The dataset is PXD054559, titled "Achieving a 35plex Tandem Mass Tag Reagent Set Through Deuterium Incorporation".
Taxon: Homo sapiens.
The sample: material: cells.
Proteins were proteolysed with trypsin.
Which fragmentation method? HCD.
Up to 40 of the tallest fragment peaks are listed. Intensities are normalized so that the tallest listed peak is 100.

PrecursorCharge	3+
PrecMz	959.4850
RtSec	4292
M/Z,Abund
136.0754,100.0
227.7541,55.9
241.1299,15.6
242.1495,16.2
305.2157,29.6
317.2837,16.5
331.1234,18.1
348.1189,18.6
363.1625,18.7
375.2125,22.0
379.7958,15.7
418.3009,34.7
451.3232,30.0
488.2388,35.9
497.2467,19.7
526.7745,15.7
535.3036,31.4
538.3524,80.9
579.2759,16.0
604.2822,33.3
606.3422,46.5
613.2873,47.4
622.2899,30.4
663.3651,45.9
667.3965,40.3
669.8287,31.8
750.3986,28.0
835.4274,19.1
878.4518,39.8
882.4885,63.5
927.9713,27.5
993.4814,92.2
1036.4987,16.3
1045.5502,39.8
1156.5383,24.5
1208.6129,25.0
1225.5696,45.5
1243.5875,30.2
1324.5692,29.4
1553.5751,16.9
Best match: (tmtpro)-TEAGSQDYSLLQAYYSQESK(tmtpro)
Posterior probability: 99%
Chemical formula: C114[13C]14H196N26[15N]4O44
Precursor mass error: -1.4 ppm
Matched intensity: 61%
Backbone bonds with an ion: 14 of 19
Source protein: Nonsense-mediated mRNA decay factor SMG8 (SMG8, Q8ND04)
Neutral mass: 2875.433 Da
Peaks accounted for:
- imm Y, 136.08
- internal LQ, 242.15
- whole tag, 305.22
- internal SQD, 331.12
- y1, 451.32
- b2, 535.30
- y2, 538.35
- b3, 606.34
- b4, 663.37
- y3, 667.40
- b5, 750.40
- b6, 878.45
- y5, 882.49
- b7, 993.48
- y6, 1045.55
- b8, 1156.54
- y7, 1208.61
- b9-H2O, 1225.57
- b9, 1243.59